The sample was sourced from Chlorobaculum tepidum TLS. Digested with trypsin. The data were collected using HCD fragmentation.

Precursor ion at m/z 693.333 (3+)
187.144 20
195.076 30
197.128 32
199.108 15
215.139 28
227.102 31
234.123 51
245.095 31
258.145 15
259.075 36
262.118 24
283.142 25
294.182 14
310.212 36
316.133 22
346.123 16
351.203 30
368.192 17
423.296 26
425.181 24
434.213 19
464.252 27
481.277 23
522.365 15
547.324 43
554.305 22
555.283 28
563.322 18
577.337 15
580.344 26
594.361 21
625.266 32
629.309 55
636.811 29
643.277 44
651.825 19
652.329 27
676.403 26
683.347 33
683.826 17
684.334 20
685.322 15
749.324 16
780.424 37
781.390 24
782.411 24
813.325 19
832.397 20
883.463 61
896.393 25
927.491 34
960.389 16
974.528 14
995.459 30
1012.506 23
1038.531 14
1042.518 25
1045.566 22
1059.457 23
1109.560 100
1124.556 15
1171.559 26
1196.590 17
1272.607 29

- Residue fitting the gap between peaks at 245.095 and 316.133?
  That is a gap of 71.038, so it matches alanine (A) (residue mass 71.037).

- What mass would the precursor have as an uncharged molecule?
  Take the m/z, subtract 1.00728, multiply what remains by 3, and you get 2076.977 Da.

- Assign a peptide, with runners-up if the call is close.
  PM[Oxidation]APETPAASPETVEEHIR
Probability correct: 98%

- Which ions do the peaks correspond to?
  245.095: b2
316.133: b3
554.305: y4
555.283: y9++
625.266: b6-H2O
643.277: b6
683.347: y5
782.411: y6
883.463: y7
1012.506: y8
1109.560: y9
1196.590: y10

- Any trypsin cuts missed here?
  No site was missed.

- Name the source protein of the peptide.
  DUF2934 domain-containing protein (CT1201, Q8KD53), residues 63 to 81.

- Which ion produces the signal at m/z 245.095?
  m/z 245.095: b2, the first 2 residues (PM), charge 1+.

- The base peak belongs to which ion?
  The ion y9 gives the peak at m/z 1109.560; it corresponds to the last 9 residues (PETVEEHIR), charge 1+.